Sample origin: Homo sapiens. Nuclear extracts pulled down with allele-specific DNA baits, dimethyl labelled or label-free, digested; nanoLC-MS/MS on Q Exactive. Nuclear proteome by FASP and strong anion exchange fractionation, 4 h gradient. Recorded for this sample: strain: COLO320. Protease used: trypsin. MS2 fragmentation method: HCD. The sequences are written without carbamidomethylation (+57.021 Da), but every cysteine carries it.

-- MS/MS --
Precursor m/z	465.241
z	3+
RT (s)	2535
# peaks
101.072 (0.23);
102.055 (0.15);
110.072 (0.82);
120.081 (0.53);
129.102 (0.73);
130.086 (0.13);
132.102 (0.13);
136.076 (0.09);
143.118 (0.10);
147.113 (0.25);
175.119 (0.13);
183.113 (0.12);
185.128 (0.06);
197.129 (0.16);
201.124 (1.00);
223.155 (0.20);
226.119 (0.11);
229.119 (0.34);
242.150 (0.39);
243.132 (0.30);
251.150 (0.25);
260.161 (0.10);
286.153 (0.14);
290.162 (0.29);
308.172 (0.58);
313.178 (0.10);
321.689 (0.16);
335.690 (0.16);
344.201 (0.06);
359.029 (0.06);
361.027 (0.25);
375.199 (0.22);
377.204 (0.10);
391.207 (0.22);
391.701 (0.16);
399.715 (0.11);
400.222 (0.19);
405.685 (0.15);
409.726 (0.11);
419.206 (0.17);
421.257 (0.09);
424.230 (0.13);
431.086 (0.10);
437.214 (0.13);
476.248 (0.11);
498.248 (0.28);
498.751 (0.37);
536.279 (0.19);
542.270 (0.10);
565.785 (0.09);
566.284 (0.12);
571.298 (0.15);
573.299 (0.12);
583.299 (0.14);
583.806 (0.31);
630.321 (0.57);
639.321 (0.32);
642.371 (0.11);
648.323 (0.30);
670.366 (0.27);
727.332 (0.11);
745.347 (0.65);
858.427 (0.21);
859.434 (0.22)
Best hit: VEGLHIN(+0.98)GPTGGNK, 99%
Bond coverage: 9 of 13; Species: Homo sapiens; Precursor neutral mass: 1392.701 Da; Order not fixed by the main ion series: V1-E2, G3-L4, G11-N13
Fragment assignments: 147.113 = y1 | 375.199 = y4 | 476.248 = y5 | 573.299 = y6 | 630.321 = y7 | 745.347 = y8 | 858.427 = y9 | 498.248 = y10(2+) | 583.299 = y12(2+) | 229.119 = b2 | 536.279 = b5 | 129.102 = y1-18 | 130.086 = y1-17 | 727.332 = y8-18 | 201.124 = a2 | 308.172 = GLH internal | 421.257 = GLHI internal | 437.214 = EGLH internal | 102.055 = immonium E | 110.072 = immonium H | 859.434 = y9 isotope